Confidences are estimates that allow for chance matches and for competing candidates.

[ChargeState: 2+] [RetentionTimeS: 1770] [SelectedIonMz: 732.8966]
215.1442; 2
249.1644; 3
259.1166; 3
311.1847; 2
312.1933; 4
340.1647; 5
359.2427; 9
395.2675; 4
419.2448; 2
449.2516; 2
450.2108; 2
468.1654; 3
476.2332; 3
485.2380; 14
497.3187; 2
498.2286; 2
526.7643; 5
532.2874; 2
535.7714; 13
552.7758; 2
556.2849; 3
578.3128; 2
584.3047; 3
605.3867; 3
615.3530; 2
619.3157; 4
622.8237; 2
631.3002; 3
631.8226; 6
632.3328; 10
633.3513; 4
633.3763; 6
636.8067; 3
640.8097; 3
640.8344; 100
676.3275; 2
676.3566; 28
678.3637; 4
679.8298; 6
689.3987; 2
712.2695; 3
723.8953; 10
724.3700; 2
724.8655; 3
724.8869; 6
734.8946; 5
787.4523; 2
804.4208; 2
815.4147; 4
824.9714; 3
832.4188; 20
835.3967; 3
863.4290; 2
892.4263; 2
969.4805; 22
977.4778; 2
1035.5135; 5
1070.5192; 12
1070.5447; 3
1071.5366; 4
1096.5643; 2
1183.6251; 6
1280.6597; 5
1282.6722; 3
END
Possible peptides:
* LAPLTHTQEDLAR, 0.99
Monoisotopic mass: 1463.7732 Da
Intensity explained: 71%
Bonds covered: 7 of 12
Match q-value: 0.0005
Observed mass: 1463.779 Da
Assignments: int. PLT 312.1933 | int. THT 340.1647 | y3 359.2427 | b4 395.2675 | int. PLTH 449.2516 | y8-H2O^2+ 476.2332 | y8^2+ 485.2380 | y9-H2O^2+ 526.7643 | y9^2+ 535.7714 | b6-H2O 615.3530 | y11-H2O^2+ 631.8226 | y11-NH3^2+ 632.3328 | b6 633.3763 | y11^2+ 640.8344 | y12^2+ 676.3566 | int. PLTHTQ 678.3637 | p-H2O^2+ 723.8953 | p-NH3^2+ 724.3700 | p-NH3^2+ 13C 724.8655 | y7 832.4188 | y8 969.4805 | y9 1070.5192 | y10 1183.6251 | y11 1280.6597

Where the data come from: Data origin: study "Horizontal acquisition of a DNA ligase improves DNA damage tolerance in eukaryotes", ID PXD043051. Sample source (organism): Adineta vaga. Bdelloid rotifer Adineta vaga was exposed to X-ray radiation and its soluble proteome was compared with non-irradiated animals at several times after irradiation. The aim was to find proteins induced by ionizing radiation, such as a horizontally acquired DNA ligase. The protease here was trypsin. The mass spectrometer was timsTOF Pro.